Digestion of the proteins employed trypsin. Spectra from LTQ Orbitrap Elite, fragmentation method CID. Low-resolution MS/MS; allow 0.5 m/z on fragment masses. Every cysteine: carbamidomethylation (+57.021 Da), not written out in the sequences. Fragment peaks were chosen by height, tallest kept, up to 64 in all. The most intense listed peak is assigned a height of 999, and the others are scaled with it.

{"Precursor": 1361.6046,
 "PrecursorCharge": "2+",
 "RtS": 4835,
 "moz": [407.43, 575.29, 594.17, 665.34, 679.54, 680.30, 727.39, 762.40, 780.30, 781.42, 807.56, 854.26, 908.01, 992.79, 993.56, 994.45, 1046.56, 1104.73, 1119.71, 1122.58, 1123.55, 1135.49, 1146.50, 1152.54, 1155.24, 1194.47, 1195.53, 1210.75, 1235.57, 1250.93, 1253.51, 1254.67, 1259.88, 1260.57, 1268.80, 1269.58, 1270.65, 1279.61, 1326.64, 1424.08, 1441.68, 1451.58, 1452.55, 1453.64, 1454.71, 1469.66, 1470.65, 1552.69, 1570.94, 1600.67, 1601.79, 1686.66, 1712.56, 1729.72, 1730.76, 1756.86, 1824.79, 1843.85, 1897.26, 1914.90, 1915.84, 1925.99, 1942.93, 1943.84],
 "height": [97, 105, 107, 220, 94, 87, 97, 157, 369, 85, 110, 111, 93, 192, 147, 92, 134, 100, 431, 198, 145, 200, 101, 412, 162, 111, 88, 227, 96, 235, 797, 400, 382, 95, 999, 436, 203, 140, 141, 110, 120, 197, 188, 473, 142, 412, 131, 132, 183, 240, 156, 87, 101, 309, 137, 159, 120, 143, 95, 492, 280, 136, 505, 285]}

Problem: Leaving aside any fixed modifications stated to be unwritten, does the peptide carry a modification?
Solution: No, there is none to report.

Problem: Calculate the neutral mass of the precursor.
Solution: 2721.195 Da; that is (m/z − 1.00728) times 2.

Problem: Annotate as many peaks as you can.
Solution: y5+ at 665.34; y6+ +D at 780.30; y9+ +CLV at 1152.54; y10+ +T at 1253.51; y12+ +SI at 1453.64; y12++ at 727.39; y13+ +F at 1600.67; y14+ +E at 1729.72; y16+ +GQ at 1914.90; y19++ +HGE at 1119.71; y20++ +A at 1155.24; y22++ +VQ at 1268.80; b11+ at 1122.58; b14+ +FSI at 1469.66; b17+ +TCL at 1843.85; b18+ +V at 1942.93; y6-H2O+ at 762.40; y9-NH3+ at 1135.49; y10-H2O+ at 1235.57; b15-H2O+ at 1552.69; b18-NH3+ at 1925.99; a14+ at 1441.68; y6+ isotope at 781.42; b11+ isotope at 1123.55; y10+ isotope at 1254.67; y12+ isotope at 1454.71; b14+ isotope at 1470.65; y13+ isotope at 1601.79; y16+ isotope at 1915.84; b18+ isotope at 1943.84

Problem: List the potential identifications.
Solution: ADVQAHGEGQEFSITCLVDEEEMK (firm, 99%)

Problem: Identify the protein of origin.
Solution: Inter-alpha-trypsin inhibitor heavy chain H1 (ITIH1, P19827), residues 525 to 548.

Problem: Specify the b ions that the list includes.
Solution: b11, b14, b17 and b18.

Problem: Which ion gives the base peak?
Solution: Peak at m/z 1268.80, assigned y22++: the last 22 residues (VQAHGEGQEFSITCLVDEEEMK), charge 2+.

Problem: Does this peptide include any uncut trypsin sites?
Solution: No site was missed.